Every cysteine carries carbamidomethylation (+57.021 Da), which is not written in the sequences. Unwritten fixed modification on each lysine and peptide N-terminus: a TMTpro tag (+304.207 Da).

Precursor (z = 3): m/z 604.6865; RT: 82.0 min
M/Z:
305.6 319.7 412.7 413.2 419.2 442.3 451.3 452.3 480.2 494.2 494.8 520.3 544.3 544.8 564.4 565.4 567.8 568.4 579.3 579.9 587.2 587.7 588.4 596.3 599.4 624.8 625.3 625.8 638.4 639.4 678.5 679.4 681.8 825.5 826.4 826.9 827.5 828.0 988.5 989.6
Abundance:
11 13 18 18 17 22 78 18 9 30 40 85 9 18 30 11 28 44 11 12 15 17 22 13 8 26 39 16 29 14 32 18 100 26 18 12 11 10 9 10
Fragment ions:
- 451.3: y1
- 564.4: y2
- 678.5: y3
- 825.5: y4
- 988.5: y5
- 587.7: y6 2+
- 442.3: b1
- 638.4: b3
- 319.7: b3 2+
- 412.7: b4 2+
- 494.2: b5 2+
- 567.8: b6 2+
- 625.3: b7 2+
- 681.8: b8 2+
- 452.3: y1 isotope
- 565.4: y2 isotope
- 639.4: b3 isotope
- 679.4: y3 isotope
Best hit: HPVWYFNLK 99%
Elemental formula: C77[13C]14H132N16[15N]4O18
Theoretical neutral mass: 1811.0380 Da
Precursor mass error: -0.2 ppm
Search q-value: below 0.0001
Measured neutral mass: 1811.038 Da
Stretches of unproven order: P2-V3

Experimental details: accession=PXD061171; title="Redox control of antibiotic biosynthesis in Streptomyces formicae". The sample is from Streptomyces formicae. Sample details: material: whole-cell biomass; medium: SFM agar; time: 5 days growth. Enzymatic digestion was performed using trypsin. Note that the data were acquired on Orbitrap Eclipse with CID fragmentation. Expect fragment mass errors of up to 0.5 m/z.